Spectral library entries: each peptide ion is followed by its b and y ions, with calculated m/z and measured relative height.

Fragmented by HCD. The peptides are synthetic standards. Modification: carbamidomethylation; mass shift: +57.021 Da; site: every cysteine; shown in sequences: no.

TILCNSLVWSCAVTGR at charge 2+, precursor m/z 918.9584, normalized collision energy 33
(175.119 0.283) <y1>; (215.139 0.367) <b2>; (232.140 0.059) <y2>; (328.223 0.085) <b3>; (333.188 0.188) <y3>; (432.257 0.058) <y4>; (503.294 0.087) <y5>; (663.324 0.094) <y6>;
(750.356 0.312) <y7>; (936.436 1.000) <y8>; (1035.504 0.558) <y9>; (1148.588 0.248) <y10>; (1235.620 0.229) <y11>; (1349.663 0.350) <y12>; (1509.694 0.273) <y13>; (1622.778 0.138) <y14>

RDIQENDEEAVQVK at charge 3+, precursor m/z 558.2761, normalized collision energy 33
(147.113 0.260) <y1>; (237.158 0.008) <y4^2>; (246.181 0.271) <y2>; (257.143 0.062) <b4^2>; (272.135 0.336) <b2>; (272.676 0.013) <y5^2>; (321.664 0.021) <b5^2>; (374.240 0.329) <y3>;
(378.685 0.010) <b6^2>; (385.219 0.677) <b3>; (436.199 0.119) <b7^2>; (473.308 0.403) <y4>; (500.720 0.008) <b8^2>; (513.278 1.000) <b4>; (544.345 0.676) <y5>; (565.241 0.014) <b9^2>;
(642.321 0.524) <b5>; (673.388 0.638) <y6>; (756.363 0.213) <b6>; (802.430 0.224) <y7>; (871.390 0.507) <b7>; (917.457 0.188) <y8>; (1000.433 0.179) <b8>; (1031.500 0.067) <y9>;
(1129.476 0.057) <b9>; (1160.543 0.021) <y10>; (1200.513 0.071) <b10>; (1299.581 0.016) <b11>

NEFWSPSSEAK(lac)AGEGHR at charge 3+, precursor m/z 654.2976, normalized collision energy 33
(175.119 0.690) <y1>; (244.093 0.565) <b2>; (369.199 0.165) <y3>; (391.161 0.418) <b3>; (498.242 0.052) <y4>; (555.263 0.407) <y5>; (557.268 0.108) <y10^2>; (577.241 0.057) <b4>;
(600.784 0.104) <y11^2>; (626.300 0.643) <y6>; (649.310 1.000) <y12^2>; (692.826 0.527) <y13^2>; (826.417 0.344) <y7>; (897.454 0.455) <y8>; (1026.496 0.170) <y9>; (1113.528 0.269) <y10>;
(1200.560 0.308) <y11>; (1297.613 0.441) <y12>; (1384.645 0.174) <y13>

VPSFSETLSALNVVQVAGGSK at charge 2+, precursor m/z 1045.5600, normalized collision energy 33
(147.113 0.248) <y1>; (197.128 0.505) <b2>; (284.160 0.255) <b3>; (291.166 0.135) <y3>; (348.188 0.571) <y4>; (419.225 1.000) <y5>; (518.293 0.540) <y6>; (646.352 0.508) <y7>;
(647.304 0.210) <b6>; (745.420 0.656) <y8>; (748.351 0.132) <b7>; (844.489 0.190) <y9>; (958.532 0.483) <y10>; (1071.616 0.338) <y11>; (1142.653 0.242) <y12>; (1229.685 0.711) <y13>;
(1246.631 0.158) <b12>; (1342.769 0.200) <y14>

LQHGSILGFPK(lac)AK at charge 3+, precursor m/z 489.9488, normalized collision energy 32
(147.113 0.418) <y1>; (218.150 0.035) <y2>; (242.150 0.015) <b2>; (258.163 0.235) <y4^2>; (318.677 0.011) <b6^2>; (331.697 0.042) <y5^2>; (375.219 0.039) <b7^2>; (379.209 0.098) <b3>;
(416.750 0.016) <y7^2>; (418.266 0.147) <y3>; (436.230 0.041) <b4>; (515.319 1.000) <y4>; (523.262 0.093) <b5>; (545.319 0.007) <y10^2>; (613.848 0.011) <y11^2>; (636.346 0.257) <b6>;
(662.387 0.071) <y5>; (719.409 0.449) <y6>; (749.430 0.015) <b7>; (806.452 0.183) <b8>; (832.493 0.048) <y7>; (953.520 0.059) <b9>

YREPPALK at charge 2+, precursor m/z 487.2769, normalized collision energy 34
(147.113 0.576) <y1>; (260.197 0.191) <y2>; (273.637 0.117) <b4^2>; (320.172 0.053) <b2>; (322.164 0.086) <b5^2>; (331.234 0.027) <y3>; (357.682 0.050) <b6^2>; (428.287 0.025) <y4>;
(449.214 0.204) <b3>; (525.340 0.092) <y5>; (546.267 0.190) <b4>; (643.320 0.043) <b5>; (654.382 0.015) <y6>; (714.357 1.000) <b6>; (827.441 0.380) <b7>

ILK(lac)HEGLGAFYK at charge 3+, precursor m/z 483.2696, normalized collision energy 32
(147.113 0.945) <y1>; (227.175 0.244) <b2>; (282.679 0.072) <b4^2>; (293.155 0.074) <y5^2>; (310.176 0.874) <y2>; (375.711 0.019) <b6^2>; (442.729 0.155) <y8^2>; (457.245 0.230) <y3>;
(460.764 0.014) <b8^2>; (496.282 0.011) <b9^2>; (511.259 0.533) <y9^2>; (528.282 0.062) <y4>; (569.816 0.049) <b10^2>; (585.303 0.625) <y5>; (611.317 0.955) <y10^2>; (667.859 1.000) <y11^2>;
(693.393 0.038) <b5>; (698.387 0.133) <y6>; (750.414 0.113) <b6>; (755.409 0.341) <y7>; (884.451 0.358) <y8>; (920.520 0.023) <b8>; (991.557 0.134) <b9>; (1021.510 0.557) <y9>;
(1138.625 0.026) <b10>

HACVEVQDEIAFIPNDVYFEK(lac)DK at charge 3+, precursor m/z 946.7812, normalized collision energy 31
(147.113 0.276) <y1>; (262.140 0.062) <y2>; (462.256 0.184) <y3>; (591.298 0.040) <y4>; (626.785 0.050) <b11^2>; (663.814 0.374) <y10^2>; (696.313 0.067) <b6>; (738.367 0.111) <y5>;
(756.861 0.028) <b13^2>; (901.430 0.480) <y6>; (1000.499 0.196) <y7>; (1115.526 0.344) <y8>; (1229.568 0.217) <y9>; (1252.563 0.056) <b11>; (1326.621 1.000) <y10>; (1439.705 0.325) <y11>;
(1586.774 0.021) <y12>

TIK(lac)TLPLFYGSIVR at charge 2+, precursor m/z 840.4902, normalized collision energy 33
(175.119 0.157) <y1>; (215.139 0.080) <b2>; (274.187 0.045) <y2>; (415.255 0.158) <b3>; (474.303 0.037) <y4>; (516.303 0.048) <b4>; (526.300 0.025) <y9^2>; (531.325 0.065) <y5>;
(629.387 0.016) <b5>; (694.388 0.063) <y6>; (841.457 0.106) <y7>; (954.541 0.013) <y8>; (1051.594 1.000) <y9>; (1164.678 0.168) <y10>; (1265.725 0.258) <y11>; (1465.841 0.095) <y12>

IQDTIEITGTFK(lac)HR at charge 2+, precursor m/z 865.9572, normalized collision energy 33
(175.119 0.197) <y1>; (242.150 0.315) <b2>; (312.178 0.091) <y2>; (357.177 0.147) <b3>; (458.225 0.202) <b4>; (512.294 0.052) <y3>; (571.309 0.024) <b5>; (580.807 0.014) <y9^2>;
(659.362 0.070) <y4>; (700.351 0.055) <b6>; (745.386 0.022) <y12^2>; (760.410 0.061) <y5>; (809.415 0.025) <y13^2>; (813.435 0.021) <b7>; (817.432 0.412) <y6>; (918.479 1.000) <y7>;
(1031.563 0.469) <y8>; (1160.606 0.786) <y9>; (1273.690 0.247) <y10>; (1374.738 0.182) <y11>; (1489.765 0.401) <y12>; (1617.823 0.012) <y13>

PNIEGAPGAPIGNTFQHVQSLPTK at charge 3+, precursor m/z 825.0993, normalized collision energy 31
(147.113 0.263) <y1>; (212.103 1.000) <b2>; (248.160 0.055) <y2>; (325.187 0.325) <b3>; (345.213 0.470) <y3>; (454.230 0.173) <b4>; (458.297 0.032) <y4>; (511.251 0.125) <b5>;
(545.329 0.032) <y5>; (582.288 0.211) <b6>; (643.349 0.060) <y11^2>; (673.388 0.108) <y6>; (700.370 0.059) <y12^2>; (728.881 0.161) <y13^2>; (736.362 0.136) <b8>; (772.456 0.071) <y7>;
(785.423 0.071) <y14^2>; (807.400 0.262) <b9>; (833.949 0.521) <y15^2>; (869.468 0.022) <y16^2>; (897.979 0.029) <y17^2>; (904.452 0.035) <b10>; (909.515 0.089) <y8>; (946.505 0.365) <y18^2>;
(982.023 0.148) <y19^2>; (1037.574 0.045) <y9>; (1075.055 0.053) <y21^2>; (1184.642 0.015) <y10>; (1399.733 0.017) <y12>; (1456.754 0.098) <y13>; (1569.838 0.063) <y14>; (1666.891 0.084) <y15>

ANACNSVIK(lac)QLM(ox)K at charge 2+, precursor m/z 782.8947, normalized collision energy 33
(147.113 0.329) <y1>; (186.087 1.000) <b2>; (257.124 0.689) <b3>; (294.148 0.477) <y2>; (407.232 0.455) <y3>; (535.291 0.381) <y4>; (709.842 0.080) <b12^2>; (735.407 0.915) <y5>;
(848.491 0.848) <y6>; (947.559 0.360) <y7>; (1030.499 0.040) <b9>; (1034.591 0.378) <y8>; (1148.634 0.382) <y9>

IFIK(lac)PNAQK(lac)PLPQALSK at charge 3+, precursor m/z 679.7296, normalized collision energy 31
(147.113 0.354) <y1>; (234.145 0.224) <y2>; (261.160 0.597) <b2>; (322.192 0.109) <y6^2>; (347.229 0.052) <y3>; (374.244 0.078) <b3>; (418.266 0.068) <y4>; (428.750 0.026) <b7^2>;
(574.360 0.131) <b4>; (592.837 0.026) <b9^2>; (643.377 0.896) <y6>; (756.461 0.102) <y7>; (785.456 0.038) <b6>; (810.461 0.013) <b13^2>; (853.514 1.000) <y8>; (856.493 0.061) <b7>;
(984.551 0.059) <b8>; (1053.630 0.067) <y9>; (1463.822 0.044) <y13>

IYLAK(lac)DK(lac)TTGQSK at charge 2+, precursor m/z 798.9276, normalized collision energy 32
(147.113 0.072) <y1>; (234.145 0.152) <y2>; (277.155 1.000) <b2>; (362.203 0.036) <y3>; (390.239 0.286) <b3>; (419.225 0.201) <y4>; (461.276 0.071) <b4>; (468.735 0.004) <y8^2>;
(520.273 0.215) <y5>; (539.295 0.010) <b8^2>; (568.793 0.138) <y9^2>; (604.312 0.074) <y10^2>; (621.320 0.237) <y6>; (660.854 0.097) <y11^2>; (661.392 0.020) <b5>; (742.386 0.014) <y12^2>;
(776.419 0.007) <b6>; (821.436 0.178) <y7>; (936.463 0.467) <y8>; (976.535 0.025) <b7>; (1077.583 0.001) <b8>; (1136.579 0.369) <y9>; (1207.616 0.477) <y10>; (1320.701 0.208) <y11>;
(1363.710 0.002) <b11>; (1483.764 0.026) <y12>